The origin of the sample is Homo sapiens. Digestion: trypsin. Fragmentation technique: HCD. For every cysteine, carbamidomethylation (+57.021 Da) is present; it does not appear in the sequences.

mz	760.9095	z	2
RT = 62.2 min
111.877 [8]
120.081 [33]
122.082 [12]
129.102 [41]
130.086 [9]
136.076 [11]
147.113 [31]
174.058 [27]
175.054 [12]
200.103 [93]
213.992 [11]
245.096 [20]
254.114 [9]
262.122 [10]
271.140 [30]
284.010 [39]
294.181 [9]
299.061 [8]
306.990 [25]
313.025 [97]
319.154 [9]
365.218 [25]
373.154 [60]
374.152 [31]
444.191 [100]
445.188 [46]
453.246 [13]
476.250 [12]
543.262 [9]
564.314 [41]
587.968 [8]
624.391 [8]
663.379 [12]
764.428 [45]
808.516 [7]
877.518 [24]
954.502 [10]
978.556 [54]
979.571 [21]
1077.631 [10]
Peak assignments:
147.113 y1 +K
294.181 y2 +F
365.218 y3 +A
564.314 y5 +AQ
663.379 y6 +V
764.428 y7 +T
877.518 y8 +L
978.556 y9 +T
1077.631 y10 +V
174.058 b1 +[Acetyl]-M
245.096 b2 +A
373.154 b3 +Q
444.191 b4 +A
543.262 b5 +V
129.102 y1-H2O
130.086 y1-NH3
476.250 y4-NH3
200.103 internal AQ
271.140 internal AQA
120.081 imm F
Peptide matches: {"[Acetyl]-MAQAVTLTVAQAFK": "99%"}
Modified residues: acetylation on the N-terminus
Molecular formula: C68H113N17O20S
Intensity explained: 64%
Cleavages seen: 12 of 13
Precursor neutral mass: 1519.804 Da
Order taken from the database: A10-Q11